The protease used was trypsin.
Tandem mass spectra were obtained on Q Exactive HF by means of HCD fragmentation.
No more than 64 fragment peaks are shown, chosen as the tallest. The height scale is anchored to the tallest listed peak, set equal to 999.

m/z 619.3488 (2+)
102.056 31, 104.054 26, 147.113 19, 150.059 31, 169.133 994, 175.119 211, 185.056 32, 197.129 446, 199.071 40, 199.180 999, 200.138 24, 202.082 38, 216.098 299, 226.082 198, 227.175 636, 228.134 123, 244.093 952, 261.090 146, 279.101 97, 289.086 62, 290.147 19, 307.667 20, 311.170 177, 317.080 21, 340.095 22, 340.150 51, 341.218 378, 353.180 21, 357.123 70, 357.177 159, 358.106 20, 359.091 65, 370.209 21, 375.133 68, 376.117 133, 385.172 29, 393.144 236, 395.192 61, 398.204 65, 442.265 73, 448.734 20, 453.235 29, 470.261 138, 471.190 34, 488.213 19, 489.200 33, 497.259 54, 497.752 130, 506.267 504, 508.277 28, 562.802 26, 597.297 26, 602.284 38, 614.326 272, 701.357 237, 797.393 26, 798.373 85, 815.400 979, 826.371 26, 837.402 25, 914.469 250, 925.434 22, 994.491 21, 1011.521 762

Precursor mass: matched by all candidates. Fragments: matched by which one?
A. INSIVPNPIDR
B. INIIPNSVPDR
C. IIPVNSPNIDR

It's C: IIPVNSPNIDR. Matched b and y ions: 6 for A, 5 for B and 11 for C.

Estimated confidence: firm
Ions assigned:
169.133  int. PV-CO
175.119  y1
197.129  int. PV
199.180  a2
200.138  int. NI-CO
202.082  int. NS
227.175  b2
228.134  int. NI
290.147  y2
307.667  y5 2+
311.170  int. PVN
398.204  int. PVNS
448.734  y8-H2O 2+
497.259  y9-H2O 2+
497.752  y9-NH3 2+
506.267  y9 2+
562.802  y10 2+
597.297  y5-NH3
614.326  y5
701.357  y6
797.393  y7-H2O
798.373  y7-NH3
815.400  y7
914.469  y8
994.491  y9-NH3
1011.521  y9